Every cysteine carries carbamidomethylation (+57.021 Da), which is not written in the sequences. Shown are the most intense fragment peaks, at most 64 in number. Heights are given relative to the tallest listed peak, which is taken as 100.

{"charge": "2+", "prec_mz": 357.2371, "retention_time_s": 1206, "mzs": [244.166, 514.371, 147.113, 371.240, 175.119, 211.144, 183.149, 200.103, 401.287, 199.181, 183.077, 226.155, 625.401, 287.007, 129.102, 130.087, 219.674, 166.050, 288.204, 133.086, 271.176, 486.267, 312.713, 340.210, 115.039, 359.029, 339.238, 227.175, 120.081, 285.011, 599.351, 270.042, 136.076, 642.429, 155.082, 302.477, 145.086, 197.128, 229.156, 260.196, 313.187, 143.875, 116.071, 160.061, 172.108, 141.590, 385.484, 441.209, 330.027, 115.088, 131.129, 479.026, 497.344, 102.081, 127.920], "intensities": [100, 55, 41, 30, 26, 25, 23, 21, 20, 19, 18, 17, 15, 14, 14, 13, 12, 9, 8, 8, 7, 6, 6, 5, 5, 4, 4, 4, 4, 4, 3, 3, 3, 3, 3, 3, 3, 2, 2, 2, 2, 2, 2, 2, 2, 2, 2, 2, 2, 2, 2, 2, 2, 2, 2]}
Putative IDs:
#1 AAGLLLR (confidence 30%)
#2 AAGILLR (confidence 30%)
#3 AAGLLIR (confidence 30%)
The sequence fits with Ile and with Leu.
Measured neutral mass: 712.460 Da
Fragment matches under the best match: a2+ 115.09 | a3+ 172.11 | y1+ 175.12 | b3+ 200.10 | y2-NH3+ 271.18 | y2+ 288.20 | b4+ 313.19 | y3+ 401.29 | y4-NH3+ 497.34 | y4+ 514.37 | y6-NH3+ 625.40 | y6+ 642.43

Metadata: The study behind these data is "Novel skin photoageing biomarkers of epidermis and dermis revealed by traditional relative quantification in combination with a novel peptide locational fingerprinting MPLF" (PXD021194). The sample is from Homo sapiens. Digestion: trypsin. Which instrument? Q Exactive.